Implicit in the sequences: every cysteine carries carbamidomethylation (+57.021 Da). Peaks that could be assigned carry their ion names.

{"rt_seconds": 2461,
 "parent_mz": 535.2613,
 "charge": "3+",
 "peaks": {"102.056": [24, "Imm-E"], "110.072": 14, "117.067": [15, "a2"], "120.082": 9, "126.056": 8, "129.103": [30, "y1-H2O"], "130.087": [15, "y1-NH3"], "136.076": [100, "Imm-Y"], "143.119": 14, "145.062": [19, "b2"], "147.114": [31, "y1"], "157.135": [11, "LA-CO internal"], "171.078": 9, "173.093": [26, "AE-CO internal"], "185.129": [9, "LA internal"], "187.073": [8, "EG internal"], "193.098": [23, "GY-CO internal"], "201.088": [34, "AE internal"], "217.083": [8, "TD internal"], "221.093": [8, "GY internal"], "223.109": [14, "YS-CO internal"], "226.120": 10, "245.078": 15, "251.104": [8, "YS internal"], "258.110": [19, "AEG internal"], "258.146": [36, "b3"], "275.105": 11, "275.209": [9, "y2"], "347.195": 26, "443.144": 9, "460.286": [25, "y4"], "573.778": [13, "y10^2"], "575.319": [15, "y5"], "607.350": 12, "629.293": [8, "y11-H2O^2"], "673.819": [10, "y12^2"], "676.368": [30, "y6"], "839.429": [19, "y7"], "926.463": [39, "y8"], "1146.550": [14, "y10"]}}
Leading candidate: SGLAEGYSYTDANKK
Assignment confidence: 99%
Modifications: none | Chemical formula: C69H106N18O26 | Theoretical neutral mass: 1602.7526 Da | Share of listed intensity explained: 82% | Bonds covered: 10 of 14 | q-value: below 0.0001 | Species: Candida albicans | Precursor neutral mass: 1602.762 Da | Stretches of unproven order: S1-G2, A4-E5, G6-Y7, A12-N13

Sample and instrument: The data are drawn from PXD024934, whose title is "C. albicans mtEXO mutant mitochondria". Sampled organism(s): Candida albicans. Conditions of this sample: material: isolated mitochondria; extract: FASP trypsin digest. Cleavage enzyme: trypsin. Fragmentation by HCD; spectra measured on LTQ Orbitrap Elite.